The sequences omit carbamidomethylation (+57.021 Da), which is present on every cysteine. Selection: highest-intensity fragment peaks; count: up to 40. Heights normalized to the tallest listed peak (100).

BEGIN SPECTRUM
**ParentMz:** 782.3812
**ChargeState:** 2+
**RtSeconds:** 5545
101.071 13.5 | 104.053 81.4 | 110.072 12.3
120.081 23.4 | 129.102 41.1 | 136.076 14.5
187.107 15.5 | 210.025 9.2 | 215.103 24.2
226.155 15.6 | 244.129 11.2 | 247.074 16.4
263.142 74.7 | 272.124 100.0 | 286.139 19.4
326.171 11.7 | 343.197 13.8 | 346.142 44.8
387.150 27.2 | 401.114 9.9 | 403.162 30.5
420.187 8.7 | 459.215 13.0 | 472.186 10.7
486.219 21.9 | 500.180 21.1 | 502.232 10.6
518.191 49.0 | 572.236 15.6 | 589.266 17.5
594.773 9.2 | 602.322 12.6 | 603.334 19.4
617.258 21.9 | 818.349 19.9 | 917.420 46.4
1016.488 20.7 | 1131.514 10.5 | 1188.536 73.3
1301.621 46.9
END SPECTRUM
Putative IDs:
#1 KVDSGDSEVVDGLML [almost certain]
PTMs: none; Molecular formula: C65H110N16O26S; Theoretical neutral mass: 1562.7498 Da; Mass error: -1.2 ppm; Explained intensity: 51%; Backbone bonds with an ion: 7 of 14; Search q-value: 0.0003; Protein match: Dihydroxyacetone phosphate acyltransferase (GNPAT, O15228); Residues: 456-470; Protein's organism: Homo sapiens
Fragment ions: 104.05 (imm. M), 263.14 (y2), 272.12 (internal-VDG), 286.14 (internal-DGL), 326.17 (b3-NH3), 343.20 (b3), 459.22 (b9²⁺), 594.77 (b12²⁺), 818.35 (b8), 917.42 (b9), 1016.49 (b10), 1131.51 (b11), 1188.54 (b12), 1301.62 (b13)

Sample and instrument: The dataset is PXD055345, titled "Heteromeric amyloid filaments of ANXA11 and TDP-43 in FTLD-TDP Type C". The sample is from Homo sapiens. Proteolysis: chymotrypsin. Precursors were fragmented using HCD; instrument: Q Exactive Plus.